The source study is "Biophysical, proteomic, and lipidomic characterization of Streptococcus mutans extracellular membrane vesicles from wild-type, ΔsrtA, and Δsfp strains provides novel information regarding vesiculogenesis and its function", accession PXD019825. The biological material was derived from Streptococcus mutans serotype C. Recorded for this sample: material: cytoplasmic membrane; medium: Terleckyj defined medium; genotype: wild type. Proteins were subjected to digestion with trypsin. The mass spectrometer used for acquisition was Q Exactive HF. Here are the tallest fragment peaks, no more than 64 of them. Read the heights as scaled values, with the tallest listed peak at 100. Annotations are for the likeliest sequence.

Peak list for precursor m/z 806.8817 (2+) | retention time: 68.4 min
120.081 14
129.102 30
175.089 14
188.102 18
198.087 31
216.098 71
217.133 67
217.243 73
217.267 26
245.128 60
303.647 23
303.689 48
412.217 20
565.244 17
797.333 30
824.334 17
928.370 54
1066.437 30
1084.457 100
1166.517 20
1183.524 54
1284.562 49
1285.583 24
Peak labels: y5 = 565.24, y7 +TM = 797.33, y8 +M = 928.37, y10 +GV = 1084.46, y11 +V = 1183.52, y12 +T = 1284.56, b2 +NT = 216.10, y1-H2O = 129.10, y10-H2O = 1066.44, y11-NH3 = 1166.52, b2-H2O = 198.09, b4-H2O = 412.22, a2 = 188.10
Suggested sequence: NTLTVGVMTMTDSDK
Posterior probability: 0.99
PTMs: none
Chemical formula: C65H113N17O26S2
Calculated mass: 1611.7484 Da
Mass error: +0.3 ppm
Explained intensity: 59%
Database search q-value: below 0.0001
Neutral mass: 1611.749 Da